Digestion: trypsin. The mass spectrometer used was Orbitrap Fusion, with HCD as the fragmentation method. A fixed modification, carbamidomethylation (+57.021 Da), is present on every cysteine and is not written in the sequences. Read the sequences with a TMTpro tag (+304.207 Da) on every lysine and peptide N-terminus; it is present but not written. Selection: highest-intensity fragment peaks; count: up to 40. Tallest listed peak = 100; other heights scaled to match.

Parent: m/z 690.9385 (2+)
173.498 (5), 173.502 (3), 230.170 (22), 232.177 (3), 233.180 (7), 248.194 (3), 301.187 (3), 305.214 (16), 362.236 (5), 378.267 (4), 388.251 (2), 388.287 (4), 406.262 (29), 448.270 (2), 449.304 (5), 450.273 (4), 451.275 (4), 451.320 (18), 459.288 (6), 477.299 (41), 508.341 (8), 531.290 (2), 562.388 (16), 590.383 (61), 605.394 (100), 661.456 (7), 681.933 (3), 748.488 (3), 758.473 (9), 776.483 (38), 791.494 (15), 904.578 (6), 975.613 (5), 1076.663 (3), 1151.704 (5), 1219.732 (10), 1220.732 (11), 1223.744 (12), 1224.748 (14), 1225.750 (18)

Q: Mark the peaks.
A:
y_1 451.320
y_2 508.341
y_3 605.394
y_5 791.494
y_6 904.578
y_7 975.613
b_1 406.262
b_2 477.299
b_3 590.383
b_5 776.483
b_2-H2O 459.288
b_5-H2O 758.473
a_1 378.267
a_2 449.304
a_3 562.388
a_5 748.488
prec-H2O^2 681.933
tag ion 305.214

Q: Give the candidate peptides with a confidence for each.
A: TALVSPGK (prob. 99%)

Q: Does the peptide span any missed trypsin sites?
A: It has none.

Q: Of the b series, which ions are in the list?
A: b1, b2, b3 and b5.